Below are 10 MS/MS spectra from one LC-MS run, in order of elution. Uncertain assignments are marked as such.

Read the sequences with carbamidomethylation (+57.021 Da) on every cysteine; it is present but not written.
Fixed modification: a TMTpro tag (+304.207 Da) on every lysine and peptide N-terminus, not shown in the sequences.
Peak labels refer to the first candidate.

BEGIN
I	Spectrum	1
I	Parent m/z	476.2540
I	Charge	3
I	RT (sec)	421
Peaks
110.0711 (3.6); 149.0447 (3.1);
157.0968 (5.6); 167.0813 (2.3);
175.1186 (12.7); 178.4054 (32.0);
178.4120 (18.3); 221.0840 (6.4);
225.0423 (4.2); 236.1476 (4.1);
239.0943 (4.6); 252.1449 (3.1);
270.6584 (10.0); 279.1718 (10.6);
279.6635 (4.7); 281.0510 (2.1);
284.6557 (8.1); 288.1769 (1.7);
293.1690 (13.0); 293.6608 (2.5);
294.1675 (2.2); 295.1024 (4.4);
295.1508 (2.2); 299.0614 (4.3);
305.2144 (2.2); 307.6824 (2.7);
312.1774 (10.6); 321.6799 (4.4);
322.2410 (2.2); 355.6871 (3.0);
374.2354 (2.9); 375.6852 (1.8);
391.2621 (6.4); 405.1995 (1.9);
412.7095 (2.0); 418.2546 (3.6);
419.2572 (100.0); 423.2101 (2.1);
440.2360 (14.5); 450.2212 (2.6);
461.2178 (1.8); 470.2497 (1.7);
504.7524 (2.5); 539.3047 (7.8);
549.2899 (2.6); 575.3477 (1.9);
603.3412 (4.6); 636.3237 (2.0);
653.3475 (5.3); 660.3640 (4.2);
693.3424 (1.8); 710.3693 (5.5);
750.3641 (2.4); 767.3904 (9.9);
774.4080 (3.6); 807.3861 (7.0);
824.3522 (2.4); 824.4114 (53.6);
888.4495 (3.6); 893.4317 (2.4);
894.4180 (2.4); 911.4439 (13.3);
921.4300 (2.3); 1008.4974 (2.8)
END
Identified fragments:
110.07  immonium H
175.12  y1+
294.17  y2-H2O+
295.15  y2-NH3+
305.21  tag ion
312.18  y2+
355.69  y6++
375.69  y7-NH3++
391.26  a1+
412.71  y8++
419.26  b1+
423.21  y3-NH3+
440.24  y3+
470.25  p-H2O+++
504.75  y10++
539.30  y4+
575.35  a3+
603.34  b3+
636.32  y5-NH3+
653.35  y5+
660.36  b4+
693.34  y6-NH3+
710.37  y6+
750.36  y7-NH3+
767.39  y7+
774.41  b6+
807.39  y8-NH3+
824.41  y8+
888.45  b7+
893.43  y9-H2O+
894.42  y9-NH3+
911.44  y9+
1008.50  y10+
Potential peptides:
* NPSGGGNVQHR (very strong)

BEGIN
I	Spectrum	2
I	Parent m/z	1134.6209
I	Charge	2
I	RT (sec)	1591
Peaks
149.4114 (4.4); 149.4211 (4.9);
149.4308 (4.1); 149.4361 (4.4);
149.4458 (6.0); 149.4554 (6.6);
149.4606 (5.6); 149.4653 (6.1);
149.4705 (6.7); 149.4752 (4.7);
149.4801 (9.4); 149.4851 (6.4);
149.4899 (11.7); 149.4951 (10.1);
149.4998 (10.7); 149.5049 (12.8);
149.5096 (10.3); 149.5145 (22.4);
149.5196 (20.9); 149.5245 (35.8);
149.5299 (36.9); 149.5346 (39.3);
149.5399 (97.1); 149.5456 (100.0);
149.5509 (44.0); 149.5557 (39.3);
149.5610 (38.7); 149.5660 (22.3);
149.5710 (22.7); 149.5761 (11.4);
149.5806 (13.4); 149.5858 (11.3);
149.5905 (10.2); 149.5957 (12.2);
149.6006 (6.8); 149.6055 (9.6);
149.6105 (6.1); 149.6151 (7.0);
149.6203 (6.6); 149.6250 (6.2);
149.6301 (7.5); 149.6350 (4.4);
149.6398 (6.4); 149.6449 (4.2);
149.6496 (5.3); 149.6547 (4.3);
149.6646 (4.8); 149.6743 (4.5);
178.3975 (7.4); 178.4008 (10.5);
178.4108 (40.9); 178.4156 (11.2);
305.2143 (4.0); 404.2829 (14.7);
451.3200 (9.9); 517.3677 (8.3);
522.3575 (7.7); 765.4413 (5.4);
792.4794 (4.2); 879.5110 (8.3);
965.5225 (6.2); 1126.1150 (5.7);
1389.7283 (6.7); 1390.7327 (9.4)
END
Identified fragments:
305.21  tag ion
404.28  b1+
451.32  y1+
517.37  b2+
522.36  y2+
765.44  y4+
792.48  b5+
879.51  b6+
965.52  y6+
1126.12  p-NH3++
1389.73  y10+
1390.73  y10+ M+1
Potential peptides:
* VLSTSSPAQQAENEAK (strong)

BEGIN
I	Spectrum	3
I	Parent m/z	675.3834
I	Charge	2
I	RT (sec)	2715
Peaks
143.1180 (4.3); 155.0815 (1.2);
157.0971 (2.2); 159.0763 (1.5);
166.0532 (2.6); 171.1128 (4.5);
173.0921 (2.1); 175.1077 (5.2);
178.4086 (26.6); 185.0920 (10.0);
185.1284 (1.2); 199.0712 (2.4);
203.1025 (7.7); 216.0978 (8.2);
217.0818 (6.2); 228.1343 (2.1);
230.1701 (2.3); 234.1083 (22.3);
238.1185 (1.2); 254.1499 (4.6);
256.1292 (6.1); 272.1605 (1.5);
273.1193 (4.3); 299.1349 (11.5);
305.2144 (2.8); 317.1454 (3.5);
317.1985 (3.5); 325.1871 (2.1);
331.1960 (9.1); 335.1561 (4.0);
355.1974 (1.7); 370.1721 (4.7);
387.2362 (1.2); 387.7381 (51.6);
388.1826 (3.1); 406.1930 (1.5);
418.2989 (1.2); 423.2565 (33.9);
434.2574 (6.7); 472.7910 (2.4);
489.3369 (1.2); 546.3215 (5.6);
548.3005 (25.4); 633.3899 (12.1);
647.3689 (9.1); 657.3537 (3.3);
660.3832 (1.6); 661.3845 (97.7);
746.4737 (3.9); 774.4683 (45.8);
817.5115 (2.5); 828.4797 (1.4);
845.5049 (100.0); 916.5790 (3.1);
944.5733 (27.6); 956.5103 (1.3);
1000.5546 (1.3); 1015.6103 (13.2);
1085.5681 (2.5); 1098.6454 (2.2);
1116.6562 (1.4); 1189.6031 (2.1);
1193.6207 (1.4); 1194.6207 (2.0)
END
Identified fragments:
143.12  internal AV-CO
155.08  internal AT-H2O
171.11  internal AV
173.09  internal AT
175.11  internal TT-CO
185.09  internal TT-H2O
185.13  internal IA
203.10  internal TT
216.10  y2-H2O+
217.08  y2-NH3+
228.13  internal NI
234.11  y2+
254.15  internal VAT-H2O
272.16  internal VAT
305.21  tag ion
317.15  y3-H2O+
335.16  y3+
388.18  y4-H2O+
406.19  y4+
434.26  b1+
548.30  b2+
633.39  a3+
661.38  b3+
746.47  a4+
774.47  b4+
817.51  a5+
828.48  b5-NH3+
845.50  b5+
916.58  a6+
944.57  b6+
1015.61  b7+
1098.65  b8-H2O+
1116.66  b8+
Potential peptides:
* ENIIAVATTN (very strong)

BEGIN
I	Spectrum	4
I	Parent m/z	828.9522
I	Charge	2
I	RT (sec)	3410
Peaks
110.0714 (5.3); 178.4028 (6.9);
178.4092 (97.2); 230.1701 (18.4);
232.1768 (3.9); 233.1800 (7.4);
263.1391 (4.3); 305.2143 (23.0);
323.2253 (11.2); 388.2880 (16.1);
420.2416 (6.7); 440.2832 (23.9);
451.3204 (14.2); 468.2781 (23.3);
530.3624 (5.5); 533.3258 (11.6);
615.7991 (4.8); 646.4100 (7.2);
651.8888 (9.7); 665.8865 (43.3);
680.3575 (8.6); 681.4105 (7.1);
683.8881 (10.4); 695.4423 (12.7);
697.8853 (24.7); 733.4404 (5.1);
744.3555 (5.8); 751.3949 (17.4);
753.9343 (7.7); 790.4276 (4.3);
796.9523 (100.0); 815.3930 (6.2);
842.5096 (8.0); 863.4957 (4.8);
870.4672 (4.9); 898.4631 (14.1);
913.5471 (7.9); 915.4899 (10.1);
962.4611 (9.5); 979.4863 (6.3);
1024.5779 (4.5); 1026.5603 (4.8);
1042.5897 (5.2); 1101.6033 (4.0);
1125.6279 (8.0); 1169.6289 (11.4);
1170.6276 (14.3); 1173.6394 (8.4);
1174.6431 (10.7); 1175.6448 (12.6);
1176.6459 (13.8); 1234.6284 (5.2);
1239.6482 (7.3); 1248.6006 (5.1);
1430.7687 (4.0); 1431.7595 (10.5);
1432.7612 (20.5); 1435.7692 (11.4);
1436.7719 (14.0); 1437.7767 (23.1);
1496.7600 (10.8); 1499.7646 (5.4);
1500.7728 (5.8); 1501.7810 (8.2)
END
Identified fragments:
263.14  y2+
305.21  tag ion
440.28  a1+
468.28  b1+
680.36  b3-CH4SO+
695.44  y3+
697.89  b6++
744.36  b3+
751.39  b4-CH4SO+
796.95  p-CH4SO++
815.39  b4+
842.51  y4+
898.46  b5-CH4SO+
913.55  y5+
962.46  b5+
1024.58  y6-H2O+
1042.59  y6+
1125.63  y7-CH4SO+
Potential peptides:
* YM[Oxidation]EAFKPF (very strong)

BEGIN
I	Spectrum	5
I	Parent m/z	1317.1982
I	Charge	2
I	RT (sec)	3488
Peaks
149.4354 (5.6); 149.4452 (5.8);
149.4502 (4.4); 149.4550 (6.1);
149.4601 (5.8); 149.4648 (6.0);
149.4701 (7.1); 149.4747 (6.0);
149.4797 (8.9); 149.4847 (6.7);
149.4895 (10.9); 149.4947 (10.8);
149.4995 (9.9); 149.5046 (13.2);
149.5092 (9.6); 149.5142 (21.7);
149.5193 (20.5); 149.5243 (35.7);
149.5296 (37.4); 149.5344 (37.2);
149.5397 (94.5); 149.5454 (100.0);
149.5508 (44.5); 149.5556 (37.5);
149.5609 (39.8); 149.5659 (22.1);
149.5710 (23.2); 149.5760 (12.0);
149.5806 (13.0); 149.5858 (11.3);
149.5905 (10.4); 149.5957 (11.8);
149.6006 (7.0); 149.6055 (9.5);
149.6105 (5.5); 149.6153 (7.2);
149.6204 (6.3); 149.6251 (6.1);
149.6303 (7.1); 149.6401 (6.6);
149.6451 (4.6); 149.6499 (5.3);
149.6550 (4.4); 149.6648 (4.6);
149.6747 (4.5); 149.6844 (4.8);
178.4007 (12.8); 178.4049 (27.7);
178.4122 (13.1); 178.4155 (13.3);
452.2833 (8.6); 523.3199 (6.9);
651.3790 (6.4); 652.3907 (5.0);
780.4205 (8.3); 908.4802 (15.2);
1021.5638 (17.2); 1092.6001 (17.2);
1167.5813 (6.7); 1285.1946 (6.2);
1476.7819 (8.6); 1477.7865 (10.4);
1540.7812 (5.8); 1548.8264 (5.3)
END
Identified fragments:
452.28  b1+
523.32  b2+
651.38  b3+
652.39  y3+
780.42  b4+
908.48  b5+
1021.56  b6+
1092.60  b7+
1167.58  y8-CH4SO+
1476.78  y11-CH4SO+
1477.79  y11-CH4SO+ M+1
1540.78  y11+
Potential peptides:
* FAQEQIAPLVSTM[Oxidation]DENSK as its M+1 isotope (moderate)

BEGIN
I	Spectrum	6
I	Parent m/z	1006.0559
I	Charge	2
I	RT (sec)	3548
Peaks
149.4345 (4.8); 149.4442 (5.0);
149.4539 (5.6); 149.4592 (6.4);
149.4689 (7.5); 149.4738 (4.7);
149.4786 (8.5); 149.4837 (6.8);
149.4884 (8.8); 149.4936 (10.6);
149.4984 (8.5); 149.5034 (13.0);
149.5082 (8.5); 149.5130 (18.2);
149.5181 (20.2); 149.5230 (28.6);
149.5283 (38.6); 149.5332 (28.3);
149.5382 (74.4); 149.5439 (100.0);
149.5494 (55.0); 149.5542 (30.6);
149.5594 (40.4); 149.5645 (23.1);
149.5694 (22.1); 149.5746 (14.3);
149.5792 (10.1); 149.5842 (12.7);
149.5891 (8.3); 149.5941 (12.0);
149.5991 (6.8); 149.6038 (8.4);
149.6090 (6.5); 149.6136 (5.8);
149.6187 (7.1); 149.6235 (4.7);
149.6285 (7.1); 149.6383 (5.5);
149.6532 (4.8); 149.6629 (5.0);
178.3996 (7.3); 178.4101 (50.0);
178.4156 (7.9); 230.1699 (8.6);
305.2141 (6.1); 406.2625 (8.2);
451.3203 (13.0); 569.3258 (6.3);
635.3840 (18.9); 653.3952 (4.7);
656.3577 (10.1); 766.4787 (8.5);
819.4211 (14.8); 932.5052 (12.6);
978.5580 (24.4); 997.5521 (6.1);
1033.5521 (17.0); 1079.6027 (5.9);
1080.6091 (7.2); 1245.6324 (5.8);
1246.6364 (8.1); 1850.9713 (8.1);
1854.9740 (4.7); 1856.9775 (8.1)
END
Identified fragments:
305.21  tag ion
406.26  b1+
451.32  y1+
569.33  b2+
635.38  y2-H2O+
653.40  y2+
656.36  b3+
766.48  y3+
819.42  b4+
932.51  b5+
978.56  y5+
1033.55  b6+
1079.60  y6+
1080.61  y6+ M+1
1245.63  b8+
1246.64  b8+ M+1
Potential peptides:
* TYSYLTPDLW[Oxidation]K (weak)

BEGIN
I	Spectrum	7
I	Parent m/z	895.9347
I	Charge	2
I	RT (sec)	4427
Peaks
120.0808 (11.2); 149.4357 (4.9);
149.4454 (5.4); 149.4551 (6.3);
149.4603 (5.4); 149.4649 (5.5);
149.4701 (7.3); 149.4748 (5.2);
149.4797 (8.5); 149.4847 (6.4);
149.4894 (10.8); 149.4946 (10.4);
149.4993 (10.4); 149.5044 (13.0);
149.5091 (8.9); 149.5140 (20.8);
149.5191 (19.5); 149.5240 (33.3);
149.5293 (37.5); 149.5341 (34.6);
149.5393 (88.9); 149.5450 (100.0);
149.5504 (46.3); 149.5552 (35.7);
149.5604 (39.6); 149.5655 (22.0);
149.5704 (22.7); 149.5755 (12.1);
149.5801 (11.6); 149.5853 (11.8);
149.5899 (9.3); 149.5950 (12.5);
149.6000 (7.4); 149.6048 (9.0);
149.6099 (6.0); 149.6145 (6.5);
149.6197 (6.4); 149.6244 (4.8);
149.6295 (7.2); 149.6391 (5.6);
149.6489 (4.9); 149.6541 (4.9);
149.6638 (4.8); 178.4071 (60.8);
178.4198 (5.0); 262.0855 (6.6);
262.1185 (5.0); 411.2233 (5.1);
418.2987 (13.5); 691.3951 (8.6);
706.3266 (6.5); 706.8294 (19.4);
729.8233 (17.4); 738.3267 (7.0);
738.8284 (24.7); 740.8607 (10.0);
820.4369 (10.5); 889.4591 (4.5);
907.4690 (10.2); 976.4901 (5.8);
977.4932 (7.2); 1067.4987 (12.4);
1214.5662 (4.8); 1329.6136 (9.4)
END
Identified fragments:
120.08  immonium F
418.30  b1+
691.40  b4+
820.44  b5+
889.46  b6-H2O+
907.47  b6+
1067.50  b7+
1214.57  b8+
Potential peptides:
* LGTDESCFNM[Oxidation]ILA (moderate)

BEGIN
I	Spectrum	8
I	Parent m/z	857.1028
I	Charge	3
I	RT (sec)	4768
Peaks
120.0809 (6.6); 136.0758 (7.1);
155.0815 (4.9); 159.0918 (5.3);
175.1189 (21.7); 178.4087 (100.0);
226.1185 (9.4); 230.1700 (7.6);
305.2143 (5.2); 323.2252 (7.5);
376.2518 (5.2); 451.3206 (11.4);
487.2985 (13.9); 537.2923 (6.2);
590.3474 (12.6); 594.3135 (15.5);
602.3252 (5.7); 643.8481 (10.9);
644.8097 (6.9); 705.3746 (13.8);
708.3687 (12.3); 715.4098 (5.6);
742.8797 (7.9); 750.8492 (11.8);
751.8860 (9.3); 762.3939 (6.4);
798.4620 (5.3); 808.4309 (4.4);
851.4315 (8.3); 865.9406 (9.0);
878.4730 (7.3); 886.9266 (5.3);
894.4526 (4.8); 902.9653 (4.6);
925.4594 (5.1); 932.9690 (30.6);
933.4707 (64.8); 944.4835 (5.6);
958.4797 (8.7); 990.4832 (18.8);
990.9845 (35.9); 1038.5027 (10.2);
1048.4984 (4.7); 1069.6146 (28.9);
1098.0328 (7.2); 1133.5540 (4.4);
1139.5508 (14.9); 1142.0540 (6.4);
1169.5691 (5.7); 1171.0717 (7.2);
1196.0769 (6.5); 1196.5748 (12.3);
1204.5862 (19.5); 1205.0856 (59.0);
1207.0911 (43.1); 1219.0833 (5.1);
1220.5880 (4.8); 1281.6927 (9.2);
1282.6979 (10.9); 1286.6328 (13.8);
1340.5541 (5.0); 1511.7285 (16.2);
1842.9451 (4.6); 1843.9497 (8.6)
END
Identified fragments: none made
Potential peptides: none found

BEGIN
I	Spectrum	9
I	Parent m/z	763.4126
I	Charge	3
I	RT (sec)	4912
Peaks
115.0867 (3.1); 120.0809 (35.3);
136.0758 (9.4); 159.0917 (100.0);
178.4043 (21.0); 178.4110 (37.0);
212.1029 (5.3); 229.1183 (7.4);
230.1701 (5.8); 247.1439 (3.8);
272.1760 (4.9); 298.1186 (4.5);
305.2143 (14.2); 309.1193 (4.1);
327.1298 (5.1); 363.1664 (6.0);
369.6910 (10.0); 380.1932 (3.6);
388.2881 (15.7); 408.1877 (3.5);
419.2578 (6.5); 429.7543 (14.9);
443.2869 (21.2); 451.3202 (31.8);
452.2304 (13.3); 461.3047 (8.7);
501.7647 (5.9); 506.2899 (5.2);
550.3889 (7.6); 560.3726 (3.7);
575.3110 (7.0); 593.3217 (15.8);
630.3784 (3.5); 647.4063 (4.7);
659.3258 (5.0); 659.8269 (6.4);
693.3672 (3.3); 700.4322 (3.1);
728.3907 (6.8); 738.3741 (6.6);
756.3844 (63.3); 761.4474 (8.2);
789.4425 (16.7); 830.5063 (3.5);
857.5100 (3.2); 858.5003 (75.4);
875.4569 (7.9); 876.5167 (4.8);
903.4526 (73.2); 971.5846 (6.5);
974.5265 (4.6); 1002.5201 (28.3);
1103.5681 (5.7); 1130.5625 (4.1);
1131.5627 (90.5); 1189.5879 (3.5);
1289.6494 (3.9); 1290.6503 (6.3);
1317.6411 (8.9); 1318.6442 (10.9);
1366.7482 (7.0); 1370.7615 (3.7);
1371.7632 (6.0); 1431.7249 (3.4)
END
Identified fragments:
120.08  immonium F
136.08  immonium Y
159.09  immonium W
212.10  internal PN
229.12  internal VE
247.14  internal FV
305.21  tag ion
309.12  internal PNN[Ammonia-loss]
408.19  internal PNN[Ammonia-loss]V
419.26  b1+
429.75  y5++
451.32  y1+
506.29  b2+
550.39  y2+
575.31  b3-H2O+
593.32  b3+
630.38  y3-NH3+
647.41  y3+
728.39  a4+
738.37  b4-H2O+
756.38  b4+
761.45  y4+
858.50  y5+
875.46  a5+
903.45  b5+
971.58  y6+
974.53  a6+
1002.52  b6+
1103.57  a7+
1131.56  b7+
1289.65  a8+
1317.64  b8+
1318.64  b8+ M+1
Potential peptides:
* NSSYFVEWIPNN[Ammonia-loss]VK (moderate)

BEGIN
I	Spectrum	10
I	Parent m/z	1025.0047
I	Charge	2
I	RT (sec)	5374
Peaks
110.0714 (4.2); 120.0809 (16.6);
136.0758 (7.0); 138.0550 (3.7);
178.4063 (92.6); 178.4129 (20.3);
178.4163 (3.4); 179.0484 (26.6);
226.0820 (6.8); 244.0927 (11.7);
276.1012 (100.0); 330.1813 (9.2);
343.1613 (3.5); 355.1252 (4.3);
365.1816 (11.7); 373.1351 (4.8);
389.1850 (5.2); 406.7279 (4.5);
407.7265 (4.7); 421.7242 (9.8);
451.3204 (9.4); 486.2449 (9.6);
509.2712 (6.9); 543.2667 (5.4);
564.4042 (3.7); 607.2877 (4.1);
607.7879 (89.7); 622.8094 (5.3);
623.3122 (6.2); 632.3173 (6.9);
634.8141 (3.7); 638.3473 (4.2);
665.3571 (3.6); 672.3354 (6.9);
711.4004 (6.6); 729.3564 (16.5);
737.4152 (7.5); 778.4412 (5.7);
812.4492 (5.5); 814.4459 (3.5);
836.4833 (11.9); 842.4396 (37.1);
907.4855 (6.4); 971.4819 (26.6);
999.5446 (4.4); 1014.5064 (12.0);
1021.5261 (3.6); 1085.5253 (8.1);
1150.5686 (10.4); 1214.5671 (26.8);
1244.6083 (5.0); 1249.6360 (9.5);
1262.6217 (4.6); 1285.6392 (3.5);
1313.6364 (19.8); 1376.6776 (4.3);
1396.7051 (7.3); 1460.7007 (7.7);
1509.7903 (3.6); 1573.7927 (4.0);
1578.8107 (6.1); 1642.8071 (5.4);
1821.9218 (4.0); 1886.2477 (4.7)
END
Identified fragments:
120.08  immonium F
136.08  immonium Y
179.05  y1+
226.08  internal EN-H2O
244.09  internal EN
276.10  y2+
343.16  internal NEV
355.13  internal ENE-H2O
373.14  internal ENE
389.19  y3+
509.27  b2+
665.36  b4-CH4SO+
672.34  b3+
729.36  b4+
778.44  b5-CH4SO+
814.45  a5+
842.44  b5+
907.49  b6-CH4SO+
971.48  b6+
1021.53  b7-CH4SO+
1085.53  b7+
1150.57  b8-CH4SO+
1214.57  b8+
1249.64  b9-CH4SO+
1285.64  a9+
1313.64  b9+
1396.71  b10-CH4SO+
1460.70  b10+
1509.79  b11-CH4SO+
1573.79  b11+
1642.81  b12-H2O+
Potential peptides:
* GM[Oxidation]YGIENEVFLSLPC (very strong)

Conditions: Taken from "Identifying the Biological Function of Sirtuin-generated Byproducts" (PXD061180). Organism: Homo sapiens. The sample: strain: HCT116; material: cell lysate; extract: soluble fraction after 48-58 °C heat gradient; multiplexed treatments: water control, O-acetyl-ADP-ribose, ADP-ribose, nicotinamide, NAD, AMP (1 mM each). Protease used: trypsin. Which instrument and fragmentation? Orbitrap Fusion Lumos and HCD.